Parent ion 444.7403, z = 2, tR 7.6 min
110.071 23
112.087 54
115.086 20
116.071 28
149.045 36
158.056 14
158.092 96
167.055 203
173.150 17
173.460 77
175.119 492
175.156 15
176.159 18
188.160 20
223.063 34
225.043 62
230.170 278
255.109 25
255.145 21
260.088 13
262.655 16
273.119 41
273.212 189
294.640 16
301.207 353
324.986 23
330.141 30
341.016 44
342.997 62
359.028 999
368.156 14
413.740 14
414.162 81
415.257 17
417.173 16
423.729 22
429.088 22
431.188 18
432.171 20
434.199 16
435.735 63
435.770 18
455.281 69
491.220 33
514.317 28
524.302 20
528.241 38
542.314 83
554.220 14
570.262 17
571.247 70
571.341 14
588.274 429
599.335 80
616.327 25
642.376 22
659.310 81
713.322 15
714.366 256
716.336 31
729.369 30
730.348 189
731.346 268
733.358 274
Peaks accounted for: 175.12 y1 +R, 434.20 y4 +SGD, 491.22 y5 +G, 588.27 y6 +P, 294.64 y6 2+, 301.21 b1 +(tmt)-A, 455.28 b3 +PG, 542.31 b4 +S, 599.34 b5 +G, 714.37 b6 +D, 158.09 y1-NH3, 273.12 y2-NH3, 330.14 y3-NH3, 417.17 y4-NH3, 570.26 y6-H2O, 571.25 y6-NH3, 524.30 b4-H2O, 273.21 a1, 514.32 a4, 571.34 a5, 435.74 p-H2O 2+, 260.09 int(SGD), 414.16 int(PGSGD), 112.09 imm. R-NH3, 230.17 tag ion
ID: (tmt)-APGSGDR (confidence 0.99)
PTMs: a TMT 6/10/11-plex tag on the N-terminus | Formula: C33[13C]4H62N11[15N]O13 | Calculated mass: 887.4664 Da | Error: -0.4 ppm | Share of listed intensity explained: 50% | From protein: A-kinase anchor protein 3 (AKAP3, O75969) | Protein positions: 195-201 | Precursor neutral mass: 887.466 Da | Residues the ladder does not order: none

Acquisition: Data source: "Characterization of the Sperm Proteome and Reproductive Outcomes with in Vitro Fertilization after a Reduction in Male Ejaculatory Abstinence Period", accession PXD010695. Sample organism: Homo sapiens. Recorded for this sample: material: sperm from semen; clinical group: normal. Protease: trypsin. Fragmentation by HCD; spectra measured on Orbitrap Fusion.